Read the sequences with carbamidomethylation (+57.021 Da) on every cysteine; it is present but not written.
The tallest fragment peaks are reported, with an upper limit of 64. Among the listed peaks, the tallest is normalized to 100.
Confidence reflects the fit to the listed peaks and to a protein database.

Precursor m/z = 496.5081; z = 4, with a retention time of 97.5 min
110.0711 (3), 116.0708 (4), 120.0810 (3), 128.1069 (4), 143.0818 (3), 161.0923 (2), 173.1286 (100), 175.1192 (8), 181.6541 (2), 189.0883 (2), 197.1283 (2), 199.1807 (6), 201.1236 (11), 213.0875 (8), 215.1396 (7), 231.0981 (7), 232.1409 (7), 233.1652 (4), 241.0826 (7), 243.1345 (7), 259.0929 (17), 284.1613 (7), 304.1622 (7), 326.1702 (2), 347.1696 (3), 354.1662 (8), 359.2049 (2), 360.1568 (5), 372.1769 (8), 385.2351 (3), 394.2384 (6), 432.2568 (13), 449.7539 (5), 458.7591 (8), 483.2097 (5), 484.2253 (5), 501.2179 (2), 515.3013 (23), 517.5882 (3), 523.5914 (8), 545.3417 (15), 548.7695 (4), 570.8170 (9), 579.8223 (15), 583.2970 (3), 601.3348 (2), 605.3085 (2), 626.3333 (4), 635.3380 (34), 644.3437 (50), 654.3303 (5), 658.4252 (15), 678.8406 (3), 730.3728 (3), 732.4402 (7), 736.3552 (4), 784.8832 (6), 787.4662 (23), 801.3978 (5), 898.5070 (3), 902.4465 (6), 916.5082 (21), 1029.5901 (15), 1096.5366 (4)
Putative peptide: STIIPDFIGHTFAVHDGR (prob. 0.99)
Theoretical neutral mass: 1982.0010 Da; Error: +1.2 ppm; Explained intensity: 15%; Source protein: Small ribosomal subunit protein uS19 (rpsS, P9WH45); Position in protein: 38-55; Protein's organism: Mycobacterium tuberculosis; Precursor neutral mass: 1982.003 Da; Residues whose order the peaks leave open: S1-T2, G9-H10
Matched peaks:
110.0711 3 immonium H
116.0708 4 unknown
120.0810 3 immonium F
128.1069 4 unknown
143.0818 3 unknown
161.0923 2 a2
173.1286 100 unknown
175.1192 8 y1
181.6541 2 unknown
189.0883 2 b2
197.1283 2 unknown
199.1807 6 unknown
201.1236 11 unknown
213.0875 8 unknown
215.1396 7 unknown
231.0981 7 unknown
232.1409 7 y2
233.1652 4 unknown
241.0826 7 unknown
243.1345 7 unknown
259.0929 17 unknown
284.1613 7 b3-H2O
304.1622 7 unknown
326.1702 2 unknown
347.1696 3 y3
354.1662 8 unknown
359.2049 2 unknown
360.1568 5 unknown
372.1769 8 unknown
385.2351 3 unknown
394.2384 6 unknown
432.2568 13 unknown
449.7539 5 unknown
458.7591 8 unknown
483.2097 5 unknown
484.2253 5 y4
501.2179 2 unknown
515.3013 23 unknown
517.5882 3 unknown
523.5914 8 y14(3+)
545.3417 15 unknown
548.7695 4 y10(2+)
570.8170 9 unknown
579.8223 15 unknown
583.2970 3 y5
601.3348 2 unknown
605.3085 2 y11(2+)
626.3333 4 unknown
635.3380 34 unknown
644.3437 50 unknown
654.3303 5 y6
658.4252 15 unknown
678.8406 3 y12(2+)
730.3728 3 unknown
732.4402 7 unknown
736.3552 4 y13(2+)
784.8832 6 y14(2+)
787.4662 23 unknown
801.3978 5 y7
898.5070 3 unknown
902.4465 6 y8
916.5082 21 unknown
1029.5901 15 unknown
1096.5366 4 y10
Looks chimeric with: SIEELEELLKER (3+, m/z 496.60): b2 201.1236, y2 304.1622, y3 432.2568, y4 545.3417, y5 658.4252, y6 787.4662, y7 916.5082, y8 1029.5901

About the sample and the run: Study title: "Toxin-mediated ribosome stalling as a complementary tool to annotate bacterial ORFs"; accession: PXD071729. Material from Mycobacterium tuberculosis H37Rv was analysed. Digest: trypsin. Measured on Orbitrap Eclipse.